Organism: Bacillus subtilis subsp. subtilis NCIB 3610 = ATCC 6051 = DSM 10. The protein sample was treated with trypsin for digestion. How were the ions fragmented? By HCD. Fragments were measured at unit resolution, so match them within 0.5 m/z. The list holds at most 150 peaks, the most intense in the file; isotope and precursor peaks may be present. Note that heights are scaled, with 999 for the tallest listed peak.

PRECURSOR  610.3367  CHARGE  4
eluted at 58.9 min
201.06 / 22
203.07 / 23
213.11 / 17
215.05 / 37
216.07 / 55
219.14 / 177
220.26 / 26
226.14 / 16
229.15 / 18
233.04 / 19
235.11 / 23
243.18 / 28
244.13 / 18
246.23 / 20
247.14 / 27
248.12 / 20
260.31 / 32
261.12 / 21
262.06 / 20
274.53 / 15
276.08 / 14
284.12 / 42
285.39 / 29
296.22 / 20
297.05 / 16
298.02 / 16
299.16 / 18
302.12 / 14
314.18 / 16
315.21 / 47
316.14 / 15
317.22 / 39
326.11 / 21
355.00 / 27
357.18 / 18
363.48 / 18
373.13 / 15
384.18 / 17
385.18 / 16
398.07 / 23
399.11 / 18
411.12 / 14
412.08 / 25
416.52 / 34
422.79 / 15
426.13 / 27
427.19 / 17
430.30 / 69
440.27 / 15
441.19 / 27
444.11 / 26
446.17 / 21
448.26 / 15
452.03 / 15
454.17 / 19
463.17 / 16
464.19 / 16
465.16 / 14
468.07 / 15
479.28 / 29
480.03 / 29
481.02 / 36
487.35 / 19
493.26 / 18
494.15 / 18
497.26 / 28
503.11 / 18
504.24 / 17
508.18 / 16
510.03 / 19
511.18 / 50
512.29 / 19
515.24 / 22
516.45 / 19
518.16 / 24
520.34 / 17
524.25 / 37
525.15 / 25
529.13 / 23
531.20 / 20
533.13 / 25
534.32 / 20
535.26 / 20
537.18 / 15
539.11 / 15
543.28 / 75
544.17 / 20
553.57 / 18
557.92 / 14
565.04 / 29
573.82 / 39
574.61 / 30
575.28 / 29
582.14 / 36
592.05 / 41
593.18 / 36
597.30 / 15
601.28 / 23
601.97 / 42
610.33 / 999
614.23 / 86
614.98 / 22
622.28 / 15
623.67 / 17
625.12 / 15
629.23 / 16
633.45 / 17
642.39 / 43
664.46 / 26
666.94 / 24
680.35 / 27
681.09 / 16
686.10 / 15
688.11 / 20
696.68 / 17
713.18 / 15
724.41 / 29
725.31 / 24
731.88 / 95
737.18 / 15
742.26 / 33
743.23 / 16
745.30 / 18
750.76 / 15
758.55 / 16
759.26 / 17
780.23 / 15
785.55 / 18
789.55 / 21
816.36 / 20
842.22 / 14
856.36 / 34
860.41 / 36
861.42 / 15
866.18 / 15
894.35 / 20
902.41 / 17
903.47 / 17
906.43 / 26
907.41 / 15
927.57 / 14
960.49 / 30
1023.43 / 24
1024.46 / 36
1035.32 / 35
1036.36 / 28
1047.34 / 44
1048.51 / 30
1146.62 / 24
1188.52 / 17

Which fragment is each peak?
{"260.31": "y2", "373.13": "y3", "520.34": "y4", "758.55": "y6", "430.30": "y7++", "960.49": "y8", "666.94": "y12++", "724.41": "y13++", "247.14": "b2", "219.14": "a2", "731.88": "y20+++ or b14-NH3++"}

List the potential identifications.
1. FVSDKLSTLDSVVSTTTHFILK	0.99

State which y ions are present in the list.
y2, y3, y4, y6, y7, y8, y12 and y13.